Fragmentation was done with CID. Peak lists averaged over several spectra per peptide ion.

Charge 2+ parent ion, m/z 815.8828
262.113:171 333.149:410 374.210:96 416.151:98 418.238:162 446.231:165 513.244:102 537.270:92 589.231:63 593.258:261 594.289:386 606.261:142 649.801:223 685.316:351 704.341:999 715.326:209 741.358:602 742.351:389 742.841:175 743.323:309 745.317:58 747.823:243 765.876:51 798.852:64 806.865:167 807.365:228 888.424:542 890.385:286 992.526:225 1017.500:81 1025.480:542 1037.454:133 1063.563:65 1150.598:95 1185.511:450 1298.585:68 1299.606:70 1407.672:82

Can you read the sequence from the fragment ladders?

Taking the precursor at m/z 815.8828 with its charge of 2+, we get a neutral mass of 1629.751 Da.

The y series goes from the C-terminus, and its starting value is water plus a proton (19.018):
y ion 374.210: +355.192 = a gap, left open
y ion 537.270: +163.060 = Y
y ion 594.289: +57.019 = G
y ion 741.358: +147.069 = F
y ion 888.424: +147.066 = F
y ion 1025.480: +137.056 = H
y ion 1185.511: +160.031 = tentatively C + G, order unknown
y ion 1298.585: +113.074 = L/I
Last y ion to whole peptide (MH+): 332.17 = a gap, left open

b ladder, starting at 1.007 for a proton, read from the N-terminus:
b2 262.113: +261.106 = tentatively F + N, order unknown
b3 333.149: +71.036 = A
b4 446.231: +113.082 = L/I
b ion 606.261: +160.030 = tentatively C + G, order unknown
b ion 743.323: +137.062 = H
b ion 890.385: +147.062 = F
b ion 1037.454: +147.069 = F

These steps get as far as <gap 261.106>AL<gap 160.030>HFFGY<gap 355.192>, leaving the gaps open. Mass does not tell L from I, so L stands for either.

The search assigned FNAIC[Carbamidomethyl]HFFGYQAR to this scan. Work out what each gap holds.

- FN: calculated 261.111, observed 261.106
- C[Carbamidomethyl]: calculated 160.031, observed 160.030
- QAR: calculated 355.197, observed 355.192
Whole peptide: calculated 1629.751 Da, measured 1629.751.

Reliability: firm, 99%
Labelled peaks:
  374.210 y3
  537.270 y4
  594.289 y5
  741.358 y6
  888.424 y7
  1025.480 y8
  513.244 y8^2+
  1185.511 y9
  593.258 y9^2+
  1298.585 y10
  649.801 y10^2+
  685.316 y11^2+
  262.113 b2
  333.149 b3
  446.231 b4
  606.261 b5
  743.323 b6
  890.385 b7
  1037.454 b8
  589.231 b5-17
  418.238 a4
  715.326 a6
  806.865 precursor-18^2+
  807.365 precursor-17^2+
  742.351 y6 M+1
  1299.606 y10 M+1